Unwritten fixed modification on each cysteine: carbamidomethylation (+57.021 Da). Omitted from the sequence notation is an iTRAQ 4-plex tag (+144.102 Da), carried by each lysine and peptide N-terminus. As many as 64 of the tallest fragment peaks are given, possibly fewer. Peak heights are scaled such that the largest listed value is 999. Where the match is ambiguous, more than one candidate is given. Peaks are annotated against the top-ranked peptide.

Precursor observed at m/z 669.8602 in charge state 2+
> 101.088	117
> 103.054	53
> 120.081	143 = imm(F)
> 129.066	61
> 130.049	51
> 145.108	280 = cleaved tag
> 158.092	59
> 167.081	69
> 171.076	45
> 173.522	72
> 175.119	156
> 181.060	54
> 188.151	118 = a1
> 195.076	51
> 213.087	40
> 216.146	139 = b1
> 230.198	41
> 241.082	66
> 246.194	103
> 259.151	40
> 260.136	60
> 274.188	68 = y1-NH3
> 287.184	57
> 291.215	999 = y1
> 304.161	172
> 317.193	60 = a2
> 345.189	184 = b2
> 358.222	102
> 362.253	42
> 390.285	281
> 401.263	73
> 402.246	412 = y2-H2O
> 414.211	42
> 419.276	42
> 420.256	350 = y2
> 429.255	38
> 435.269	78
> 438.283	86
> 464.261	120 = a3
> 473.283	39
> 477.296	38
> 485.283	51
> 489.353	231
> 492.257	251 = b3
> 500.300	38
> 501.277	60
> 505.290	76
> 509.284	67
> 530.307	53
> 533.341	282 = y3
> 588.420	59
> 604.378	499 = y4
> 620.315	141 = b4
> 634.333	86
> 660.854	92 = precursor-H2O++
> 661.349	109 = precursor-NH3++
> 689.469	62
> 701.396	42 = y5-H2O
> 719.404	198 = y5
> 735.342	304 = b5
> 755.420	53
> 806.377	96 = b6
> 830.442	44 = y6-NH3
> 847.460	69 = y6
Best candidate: AEFQDALEK, probability 0.99
Modified residues: only the fixed ones
Molecular formula: C54[13C]6H95N13[15N]2O19
Error: -0.9 ppm
Share of listed intensity explained: 62%
Backbone bonds with an ion: 8 of 8
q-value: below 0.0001
Neutral mass: 1337.706 Da
Stretches of unproven order: none

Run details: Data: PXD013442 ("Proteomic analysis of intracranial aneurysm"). Organism: Homo sapiens. Protein cleavage by trypsin. Mass spectrometer LTQ Orbitrap, fragmentation HCD.